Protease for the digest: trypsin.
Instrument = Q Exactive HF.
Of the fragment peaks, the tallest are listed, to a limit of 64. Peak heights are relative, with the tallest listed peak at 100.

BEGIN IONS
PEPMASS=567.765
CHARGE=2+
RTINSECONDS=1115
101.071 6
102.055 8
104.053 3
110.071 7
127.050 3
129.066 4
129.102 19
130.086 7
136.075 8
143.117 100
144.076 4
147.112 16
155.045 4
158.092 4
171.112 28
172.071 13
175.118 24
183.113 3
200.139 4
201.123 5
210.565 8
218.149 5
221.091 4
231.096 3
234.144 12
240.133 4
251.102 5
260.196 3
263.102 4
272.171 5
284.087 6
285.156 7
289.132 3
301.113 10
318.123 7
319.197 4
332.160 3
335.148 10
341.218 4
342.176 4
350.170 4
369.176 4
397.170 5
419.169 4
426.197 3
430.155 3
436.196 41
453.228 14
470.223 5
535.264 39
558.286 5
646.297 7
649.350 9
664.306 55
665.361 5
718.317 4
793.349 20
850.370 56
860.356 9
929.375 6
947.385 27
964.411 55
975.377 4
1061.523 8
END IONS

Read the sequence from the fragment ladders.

The precursor at m/z 567.765 with charge 2+ has a neutral mass of 1133.515 Da.

In the y series, reading runs from the C-terminus and begins at water plus a proton (19.018):
y1 175.118: +156.100 = R
y2 335.148: +160.030 = C(+57.02)
y3 436.196: +101.048 = T
y4 535.264: +99.068 = V
y5 664.306: +129.042 = E
y6 793.349: +129.043 = E
y7 850.370: +57.021 = G
y8 964.411: +114.041 = N
Spacing between the final y ion and MH+: 170.11 = possibly A + V, or G + L/I (order not shown)

b series from the N-terminal end, starting value H+ (1.007):
b2 171.112: +170.105 = possibly A + V, or G + L/I (order not shown)
b3 285.156: +114.044 = N
b4 342.176: +57.020 = G

Combined: <170.105>NGEEVTC[Carbamidomethyl]R. These steps give only the mass of each gap.

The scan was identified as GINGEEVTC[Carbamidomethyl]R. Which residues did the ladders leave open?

170.105 = GI (calculated 170.106)
Total: 1133.514 Da calculated, 1133.515 Da from the precursor.

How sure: very strong, 99%
Fragment ions: 175.12 y1; 335.15 y2; 436.20 y3; 535.26 y4; 664.31 y5; 793.35 y6; 850.37 y7; 964.41 y8; 171.11 b2; 285.16 b3; 342.18 b4; 158.09 y1-NH3; 318.12 y2-NH3; 419.17 y3-NH3; 646.30 y5-H2O; 947.39 y8-NH3; 143.12 a2; 144.08 internal NG-CO; 172.07 internal NG; 183.11 internal VT-H2O; 201.12 internal VT; 301.11 internal NGE; 430.16 internal NGEE; 102.06 immonium E